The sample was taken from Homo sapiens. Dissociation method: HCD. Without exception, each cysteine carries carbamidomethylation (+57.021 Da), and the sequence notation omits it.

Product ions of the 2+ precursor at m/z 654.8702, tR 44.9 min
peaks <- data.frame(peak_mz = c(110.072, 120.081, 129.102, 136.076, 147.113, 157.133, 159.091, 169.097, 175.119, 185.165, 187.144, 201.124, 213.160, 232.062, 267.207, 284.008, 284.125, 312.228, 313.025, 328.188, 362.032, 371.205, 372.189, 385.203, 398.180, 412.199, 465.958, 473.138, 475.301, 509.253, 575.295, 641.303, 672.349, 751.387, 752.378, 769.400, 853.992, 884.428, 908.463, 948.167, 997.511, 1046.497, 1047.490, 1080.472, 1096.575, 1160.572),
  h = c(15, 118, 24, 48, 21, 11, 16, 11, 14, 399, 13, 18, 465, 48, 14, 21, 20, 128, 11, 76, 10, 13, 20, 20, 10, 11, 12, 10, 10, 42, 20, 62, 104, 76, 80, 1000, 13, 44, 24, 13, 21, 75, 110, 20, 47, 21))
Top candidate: VIVIDPPWQNK - 99%
Molecular formula: C62H97N15O16 | Error: +1.6 ppm | Backbone bonds with an ion: 7 of 10 | Protein: N(6)-adenine-specific methyltransferase METTL4 (METTL4, Q8N3J2) | Position in protein: 283-293 | Measured neutral mass: 1307.726 Da
Fragment assignments: {"147.113": "y1", "575.295": "y4", "672.349": "y5", "769.400": "y6", "385.203": "y6^2", "884.428": "y7", "997.511": "y8", "1096.575": "y9", "213.160": "b2", "312.228": "b3", "129.102": "y1-18", "371.205": "y3-18", "372.189": "y3-17", "752.378": "y6-17", "185.165": "a2", "328.188": "internal VID", "412.199": "internal PWQ", "509.253": "internal PPWQ", "159.091": "imm. W"}